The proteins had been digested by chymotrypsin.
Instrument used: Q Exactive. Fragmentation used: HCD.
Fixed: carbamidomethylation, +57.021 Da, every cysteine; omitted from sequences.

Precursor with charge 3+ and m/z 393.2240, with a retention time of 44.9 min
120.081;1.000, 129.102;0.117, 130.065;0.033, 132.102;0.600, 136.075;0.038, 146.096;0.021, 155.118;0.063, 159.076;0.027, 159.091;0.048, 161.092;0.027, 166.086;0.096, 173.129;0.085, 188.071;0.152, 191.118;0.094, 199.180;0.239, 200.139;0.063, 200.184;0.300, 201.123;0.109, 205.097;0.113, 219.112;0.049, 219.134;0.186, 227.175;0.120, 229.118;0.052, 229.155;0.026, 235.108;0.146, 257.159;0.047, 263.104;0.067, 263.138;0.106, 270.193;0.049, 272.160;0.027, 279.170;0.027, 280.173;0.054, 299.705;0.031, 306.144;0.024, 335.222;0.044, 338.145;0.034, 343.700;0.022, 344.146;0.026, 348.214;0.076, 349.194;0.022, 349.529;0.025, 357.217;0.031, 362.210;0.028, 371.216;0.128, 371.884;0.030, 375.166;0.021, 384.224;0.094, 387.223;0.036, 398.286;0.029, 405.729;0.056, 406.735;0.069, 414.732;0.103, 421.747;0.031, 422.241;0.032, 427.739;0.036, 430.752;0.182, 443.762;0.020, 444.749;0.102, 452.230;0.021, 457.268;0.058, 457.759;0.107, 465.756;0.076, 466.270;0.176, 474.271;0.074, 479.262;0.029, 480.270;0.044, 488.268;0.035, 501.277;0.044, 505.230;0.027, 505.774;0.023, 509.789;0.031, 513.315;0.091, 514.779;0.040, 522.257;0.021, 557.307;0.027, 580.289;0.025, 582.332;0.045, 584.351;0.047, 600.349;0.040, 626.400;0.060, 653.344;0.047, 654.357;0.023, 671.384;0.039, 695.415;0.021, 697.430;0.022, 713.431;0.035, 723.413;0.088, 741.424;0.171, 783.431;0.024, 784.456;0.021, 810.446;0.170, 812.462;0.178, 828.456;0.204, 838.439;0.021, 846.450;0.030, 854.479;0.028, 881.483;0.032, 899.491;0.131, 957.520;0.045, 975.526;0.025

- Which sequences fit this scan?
  * RLKDLDFASL, almost certain

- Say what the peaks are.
  120.081: imm F, 132.102: y1, 219.134: y2, 741.424: b6, 371.216: b6++, 201.123: y2-H2O, 444.749: b7++, 513.315: b4, 723.413: b6-H2O, 626.400: b5, 270.193: b2, 257.159: b4++, 480.270: b8++, 514.779: b9-H2O++, 387.223: precursor-H2O+++, 713.431: a6, 398.286: b3, 362.210: b6-H2O++, 272.160: y3-H2O, 344.146: internal DLD, 306.144: internal FAS

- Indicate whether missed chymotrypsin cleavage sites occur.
  The sequence shows 3: after L2, L5 and F7.